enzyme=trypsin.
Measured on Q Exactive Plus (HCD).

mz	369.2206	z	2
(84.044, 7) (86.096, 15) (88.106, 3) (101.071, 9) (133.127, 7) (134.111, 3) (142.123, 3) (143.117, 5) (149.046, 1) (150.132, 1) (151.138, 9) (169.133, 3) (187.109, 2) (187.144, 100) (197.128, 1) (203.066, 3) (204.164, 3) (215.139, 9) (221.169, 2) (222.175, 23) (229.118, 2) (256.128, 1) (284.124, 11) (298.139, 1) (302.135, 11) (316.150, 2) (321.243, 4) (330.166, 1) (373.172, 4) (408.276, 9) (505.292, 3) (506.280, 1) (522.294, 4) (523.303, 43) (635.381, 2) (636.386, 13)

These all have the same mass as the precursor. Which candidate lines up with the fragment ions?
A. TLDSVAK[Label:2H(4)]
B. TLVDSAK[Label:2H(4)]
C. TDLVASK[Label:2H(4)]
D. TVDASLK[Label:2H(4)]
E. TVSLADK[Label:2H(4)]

Option: A; peptide: TLDSVAK[Label:2H(4)]. Ion types: b and y; matched: 8 for A, 5 for B, 4 for C, 3 for D and 2 for E.

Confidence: very high, 99%
Ion assignments: 151.14: y1; 222.18: y2; 321.24: y3; 408.28: y4; 523.30: y5; 636.39: y6; 215.14: b2; 330.17: b3; 133.13: y1-H2O; 134.11: y1-NH3; 204.16: y2-H2O; 505.29: y5-H2O; 506.28: y5-NH3; 197.13: b2-H2O; 187.14: a2; 187.11: int. SV; 203.07: int. DS; 229.12: int. LD; 284.12: int. DSV-H2O; 298.14: int. LDS-H2O; 302.14: int. DSV; 316.15: int. LDS; 373.17: int. DSVA; 86.10: Imm-L/I